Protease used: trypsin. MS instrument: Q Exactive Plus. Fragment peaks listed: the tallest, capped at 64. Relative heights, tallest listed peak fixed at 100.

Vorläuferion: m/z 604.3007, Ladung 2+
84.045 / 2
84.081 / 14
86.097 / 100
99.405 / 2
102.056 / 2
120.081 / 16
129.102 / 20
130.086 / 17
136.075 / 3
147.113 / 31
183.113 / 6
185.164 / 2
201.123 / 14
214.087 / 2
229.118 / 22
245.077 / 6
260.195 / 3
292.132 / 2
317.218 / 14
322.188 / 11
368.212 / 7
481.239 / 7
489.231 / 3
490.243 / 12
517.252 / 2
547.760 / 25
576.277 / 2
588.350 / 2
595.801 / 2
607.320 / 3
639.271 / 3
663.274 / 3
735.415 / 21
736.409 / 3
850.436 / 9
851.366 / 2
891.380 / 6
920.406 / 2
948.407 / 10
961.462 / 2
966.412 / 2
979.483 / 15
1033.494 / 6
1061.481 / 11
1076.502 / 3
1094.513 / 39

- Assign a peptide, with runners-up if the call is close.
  {"IDEDFRDGLK": "99%"}

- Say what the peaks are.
  y1 147.113 | y2 260.195 | y3 317.218 | y5 588.350 | y6 735.415 | y6^2+ 368.212 | y7 850.436 | y8 979.483 | y8^2+ 490.243 | y9 1094.513 | y9^2+ 547.760 | b2 229.118 | b7 891.380 | b8 948.407 | b9 1061.481 | y1-H2O 129.102 | y1-NH3 130.086 | y8-H2O 961.462 | y8-H2O^2+ 481.239 | y9-H2O 1076.502 | a2 201.123 | a8 920.406 | a9 1033.494 | internal-DE 245.077 | immonium E-H2O 84.045 | immonium K-NH3 84.081 | immonium L/I 86.097 | immonium E 102.056 | immonium F 120.081

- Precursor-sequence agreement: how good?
  The mass error is -1.0 ppm, as the calculated m/z is 604.3013.

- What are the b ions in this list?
  b2, b7, b8 and b9.

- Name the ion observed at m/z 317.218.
  The ion at m/z 317.218 is y3, corresponding to the last 3 residues (GLK), charge 1+.

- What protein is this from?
  Actinin alpha 4 S homeolog isoform X2 (actn4.S, A0A8J1LN98), residues 67 to 76 (shared; other genes: 7).